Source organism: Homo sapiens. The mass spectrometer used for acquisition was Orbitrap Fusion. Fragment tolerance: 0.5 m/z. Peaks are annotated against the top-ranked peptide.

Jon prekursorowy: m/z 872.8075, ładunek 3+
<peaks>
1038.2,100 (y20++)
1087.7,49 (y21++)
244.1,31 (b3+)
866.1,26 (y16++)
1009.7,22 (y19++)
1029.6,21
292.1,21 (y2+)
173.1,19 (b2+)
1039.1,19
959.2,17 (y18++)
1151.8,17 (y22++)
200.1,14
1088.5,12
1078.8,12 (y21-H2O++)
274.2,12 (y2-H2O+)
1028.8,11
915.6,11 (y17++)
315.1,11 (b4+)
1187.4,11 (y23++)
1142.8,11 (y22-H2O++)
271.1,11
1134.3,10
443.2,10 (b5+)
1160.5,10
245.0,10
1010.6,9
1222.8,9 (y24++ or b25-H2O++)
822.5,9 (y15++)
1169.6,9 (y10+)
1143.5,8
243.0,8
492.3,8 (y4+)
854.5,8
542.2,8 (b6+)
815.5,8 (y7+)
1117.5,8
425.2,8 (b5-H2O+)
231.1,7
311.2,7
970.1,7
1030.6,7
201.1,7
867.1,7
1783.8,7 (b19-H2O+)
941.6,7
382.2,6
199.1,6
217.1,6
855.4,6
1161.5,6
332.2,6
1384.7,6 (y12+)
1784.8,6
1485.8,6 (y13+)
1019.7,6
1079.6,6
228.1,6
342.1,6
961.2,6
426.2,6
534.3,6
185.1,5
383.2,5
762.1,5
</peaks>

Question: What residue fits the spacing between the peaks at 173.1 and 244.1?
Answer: They sit 71.0 apart, and that matches alanine (A) (residue mass 71.0).

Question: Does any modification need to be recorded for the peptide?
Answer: Yes, the peptide is modified: a heavy SILAC label on R19 and a heavy SILAC label on K26.

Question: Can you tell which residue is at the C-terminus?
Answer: The residue is lysine (K).

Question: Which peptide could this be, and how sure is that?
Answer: TAAAQVGTSVSSATNTSTR[Label:13C(6)15N(4)]PIITVHK[Label:13C(6)15N(2)]
Assignment confidence: 99%
Alternatives: none